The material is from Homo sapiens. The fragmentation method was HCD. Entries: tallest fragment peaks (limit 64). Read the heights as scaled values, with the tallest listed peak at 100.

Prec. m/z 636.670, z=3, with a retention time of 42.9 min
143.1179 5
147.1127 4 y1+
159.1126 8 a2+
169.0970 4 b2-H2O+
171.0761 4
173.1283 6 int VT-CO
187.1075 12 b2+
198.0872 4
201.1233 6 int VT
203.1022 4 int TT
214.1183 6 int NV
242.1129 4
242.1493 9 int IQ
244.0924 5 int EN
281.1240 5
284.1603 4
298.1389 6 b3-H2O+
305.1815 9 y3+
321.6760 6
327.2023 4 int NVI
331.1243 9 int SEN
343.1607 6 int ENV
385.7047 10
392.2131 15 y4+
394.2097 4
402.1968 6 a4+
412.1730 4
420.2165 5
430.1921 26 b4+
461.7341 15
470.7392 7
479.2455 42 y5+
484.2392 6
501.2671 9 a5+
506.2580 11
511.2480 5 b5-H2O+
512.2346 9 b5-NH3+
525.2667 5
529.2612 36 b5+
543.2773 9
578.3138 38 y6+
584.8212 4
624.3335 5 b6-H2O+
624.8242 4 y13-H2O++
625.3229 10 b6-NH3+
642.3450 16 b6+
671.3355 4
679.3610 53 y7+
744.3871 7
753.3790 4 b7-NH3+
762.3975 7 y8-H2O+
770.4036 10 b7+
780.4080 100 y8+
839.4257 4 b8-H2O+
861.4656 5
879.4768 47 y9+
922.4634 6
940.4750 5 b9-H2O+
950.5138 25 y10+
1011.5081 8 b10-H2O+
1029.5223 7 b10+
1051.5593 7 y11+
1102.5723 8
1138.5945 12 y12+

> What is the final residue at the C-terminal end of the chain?
K, that is, lysine.

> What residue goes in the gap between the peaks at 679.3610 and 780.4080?
Subtraction gives 101.0470, which matches the residue mass of threonine (T) (101.0477).

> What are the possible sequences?
VSENVIQSTAVTTVSSGTK [secure, 99%]

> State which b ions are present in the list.
b2, b4, b5, b6, b7 and b10.